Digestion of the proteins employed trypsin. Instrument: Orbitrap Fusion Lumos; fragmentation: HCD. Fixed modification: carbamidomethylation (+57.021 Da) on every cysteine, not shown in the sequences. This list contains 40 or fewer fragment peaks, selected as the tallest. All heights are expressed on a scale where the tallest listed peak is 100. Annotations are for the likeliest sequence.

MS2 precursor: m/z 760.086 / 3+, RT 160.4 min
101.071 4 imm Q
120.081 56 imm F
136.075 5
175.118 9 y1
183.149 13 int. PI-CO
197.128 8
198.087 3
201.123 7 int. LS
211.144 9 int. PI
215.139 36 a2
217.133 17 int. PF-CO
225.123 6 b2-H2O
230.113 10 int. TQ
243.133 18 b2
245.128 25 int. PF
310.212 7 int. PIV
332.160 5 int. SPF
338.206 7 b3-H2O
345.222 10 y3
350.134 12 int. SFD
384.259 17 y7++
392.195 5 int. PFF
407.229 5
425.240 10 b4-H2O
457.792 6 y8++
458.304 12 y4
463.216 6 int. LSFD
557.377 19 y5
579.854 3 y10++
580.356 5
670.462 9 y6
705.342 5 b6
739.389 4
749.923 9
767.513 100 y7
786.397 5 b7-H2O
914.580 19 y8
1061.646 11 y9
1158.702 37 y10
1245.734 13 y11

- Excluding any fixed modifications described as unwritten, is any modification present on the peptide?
  The answer is no.

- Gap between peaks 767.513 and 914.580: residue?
  The peaks are 147.067 apart, matching phenylalanine (F) with residue mass 147.068.

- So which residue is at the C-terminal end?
  Arginine, i.e. R.

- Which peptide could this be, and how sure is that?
  EILSFDVTQSPFFPIVLGIR 0.99

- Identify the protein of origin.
  Retrotransposon-derived protein PEG10 (Peg10, Q7TN75), residues 479 to 498.

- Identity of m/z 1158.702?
  For m/z 1158.702, the assignment is y10: the last 10 residues (PFFPIVLGIR), charge 1+.

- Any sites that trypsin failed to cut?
  Missed cleavages: none.